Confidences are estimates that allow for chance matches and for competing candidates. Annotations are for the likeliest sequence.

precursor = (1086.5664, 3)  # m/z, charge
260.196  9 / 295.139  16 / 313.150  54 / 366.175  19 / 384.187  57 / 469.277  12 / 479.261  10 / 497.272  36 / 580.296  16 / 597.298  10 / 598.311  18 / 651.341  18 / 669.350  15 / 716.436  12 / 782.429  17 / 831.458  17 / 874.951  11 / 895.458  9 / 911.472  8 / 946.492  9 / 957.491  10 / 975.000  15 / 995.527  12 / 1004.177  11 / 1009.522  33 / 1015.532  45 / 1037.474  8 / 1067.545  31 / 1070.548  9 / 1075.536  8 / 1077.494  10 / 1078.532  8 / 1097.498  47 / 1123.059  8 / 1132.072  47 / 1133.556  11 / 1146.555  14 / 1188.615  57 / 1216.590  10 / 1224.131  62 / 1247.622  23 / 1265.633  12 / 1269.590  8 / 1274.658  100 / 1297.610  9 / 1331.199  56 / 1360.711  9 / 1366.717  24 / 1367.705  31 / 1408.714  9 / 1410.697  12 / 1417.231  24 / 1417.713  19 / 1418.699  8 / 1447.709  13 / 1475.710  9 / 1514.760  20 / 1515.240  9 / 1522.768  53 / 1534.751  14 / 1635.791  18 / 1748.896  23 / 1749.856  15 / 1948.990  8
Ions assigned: 260.196 [y2]; 716.436 [y7]; 831.458 [y8]; 946.492 [y9]; 1075.536 [y10]; 1146.555 [y11]; 1247.622 [y12]; 1360.711 [y13]; 1534.751 [y15]; 1635.791 [y16]; 1748.896 [y17]; 874.951 [y17 2+]; 1948.990 [y19]; 975.000 [y19 2+]; 1067.545 [y21 2+]; 1132.072 [y22 2+]; 1188.615 [y23 2+]; 1224.131 [y24 2+]; 1274.658 [y25 2+]; 1331.199 [y26 2+]; 1366.717 [y27 2+]; 1417.231 [y28 2+]; 1522.768 [y30 2+]; 1015.532 [y30 3+]; 597.298 [b6]; 1123.059 [y22-H2O 2+]; 1265.633 [y25-H2O 2+]; 1408.714 [y28-NH3 2+]; 295.139 [int. PNT-H2O]; 313.150 [int. PNT]; 384.187 [int. PNTA]; 497.272 [int. PNTAL]
Best candidate: NVPNTALTALENASILTSSLTAEDDRGGSVIK (99%)
Calculated mass: 3256.6787 Da | Share of listed intensity explained: 66% | Organism: Homo sapiens | Observed mass: 3256.677 Da | Order not fixed by the main ion series: N1-V2, P3-N4, N12-A13, S14-I15, R26-V30, I31-K32

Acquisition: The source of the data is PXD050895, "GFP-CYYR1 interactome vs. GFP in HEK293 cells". Organism of origin: Homo sapiens. Conditions of this sample: strain: HEK293; material: cell lysate; extract: GFP-Trap affinity pull-down. Proteolysis: trypsin. Acquisition details: instrument Q Exactive HF-X, fragmentation HCD.